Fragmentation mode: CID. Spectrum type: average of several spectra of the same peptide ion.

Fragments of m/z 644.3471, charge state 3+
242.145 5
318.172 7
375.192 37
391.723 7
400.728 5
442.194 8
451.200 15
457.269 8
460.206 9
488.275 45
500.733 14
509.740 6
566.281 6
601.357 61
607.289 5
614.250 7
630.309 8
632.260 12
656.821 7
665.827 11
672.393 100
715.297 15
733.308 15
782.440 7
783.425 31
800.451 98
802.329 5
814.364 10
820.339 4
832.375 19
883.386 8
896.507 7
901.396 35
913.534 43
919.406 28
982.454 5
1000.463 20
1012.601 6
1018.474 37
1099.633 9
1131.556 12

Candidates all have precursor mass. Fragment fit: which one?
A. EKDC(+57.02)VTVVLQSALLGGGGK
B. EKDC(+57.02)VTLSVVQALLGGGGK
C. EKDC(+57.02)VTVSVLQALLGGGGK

Result: C, EKDC(+57.02)VTVSVLQALLGGGGK. b and y ions with a match: 11 for A, 13 for B and 22 for C.

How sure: near certain, 99%
Peak identities: [(242.15, "int. LQ"), (318.17, "y(4)"), (375.19, "y(5)"), (400.73, "y(9)++"), (451.20, "b(8)-H2O++"), (457.27, "y(10)++"), (460.21, "b(8)++"), (488.28, "y(6)"), (500.73, "b(9)-H2O++"), (509.74, "b(9)++"), (566.28, "b(10)++"), (601.36, "y(7)"), (614.25, "b(5)-H2O"), (630.31, "b(11)++"), (632.26, "b(5)"), (656.82, "b(12)-H2O++"), (665.83, "b(12)++"), (672.39, "y(8)"), (715.30, "b(6)-H2O"), (733.31, "b(6)"), (783.43, "y(9)-NH3"), (800.45, "y(9)"), (814.36, "b(7)-H2O"), (832.38, "b(7)"), (896.51, "y(10)-NH3"), (901.40, "b(8)-H2O"), (913.53, "y(10)"), (919.41, "b(8)"), (1000.46, "b(9)-H2O"), (1012.60, "y(11)"), (1018.47, "b(9)"), (1099.63, "y(12)"), (1131.56, "b(10)")]